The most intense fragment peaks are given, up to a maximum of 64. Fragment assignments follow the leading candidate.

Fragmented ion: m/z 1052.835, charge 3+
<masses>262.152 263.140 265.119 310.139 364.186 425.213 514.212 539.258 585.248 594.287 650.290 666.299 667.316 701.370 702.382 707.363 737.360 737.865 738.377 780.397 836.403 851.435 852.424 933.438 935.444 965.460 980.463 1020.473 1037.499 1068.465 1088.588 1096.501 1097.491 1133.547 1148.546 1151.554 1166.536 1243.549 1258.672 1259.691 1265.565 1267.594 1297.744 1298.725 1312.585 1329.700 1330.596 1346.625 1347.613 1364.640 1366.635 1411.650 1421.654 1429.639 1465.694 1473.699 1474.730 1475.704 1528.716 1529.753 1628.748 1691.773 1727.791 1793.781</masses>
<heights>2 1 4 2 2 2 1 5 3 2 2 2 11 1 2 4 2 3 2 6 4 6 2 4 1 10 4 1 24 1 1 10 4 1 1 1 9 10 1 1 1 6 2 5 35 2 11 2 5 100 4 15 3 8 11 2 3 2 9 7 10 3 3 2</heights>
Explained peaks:
- y(2), 262.152
- y(3), 425.213
- y(4), 539.258
- y(5), 667.316
- y(6), 780.397
- y(7), 851.435
- y(8), 980.463
- y(9), 1037.499
- y(10), 1166.536
- y(11), 1267.594
- y(12), 1364.640
- y(13), 1465.694
- y(14), 1628.748
- y(15), 1727.791
- b(5), 594.287
- b(6), 707.363
- b(7), 836.403
- b(8), 965.460
- b(9), 1096.501
- b(10), 1243.549
- b(11), 1330.596
- b(12), 1429.639
- b(13), 1528.716
- b(14), 1691.773
- b(24)^2+, 1366.635
- y(5)-17, 650.290
- y(9)-17, 1020.473
- y(10)-18, 1148.546
- y(12)-18, 1346.625
- y(12)-17, 1347.613
- b(11)-18, 1312.585
- b(12)-18, 1411.650
- int. VY, 263.140
- int. YT, 265.119
- int. VYT, 364.186
- int. PTEGE, 514.212
- int. PTEGEA, 585.248
Suggested sequence: LLDDHIEEMFSVVYTPTEGEAIQNYSR [secure]
Explained intensity: 85% | Backbone bonds with an ion: 21 of 26 | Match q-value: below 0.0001 | Measured neutral mass: 3155.483 Da | Stretches of unproven order: L1-H5, S26-R27

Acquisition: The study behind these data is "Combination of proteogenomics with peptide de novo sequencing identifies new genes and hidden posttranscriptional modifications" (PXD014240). Source species: Sordaria macrospora. Recorded for this sample: strain: R19027 (wild type); genotype: wild type; genome: PRJNA391581; material: mycelium; time: 7 days; medium: BMM liquid medium; method: trypsin digestion, pH 8. Proteins were cut into peptides with trypsin.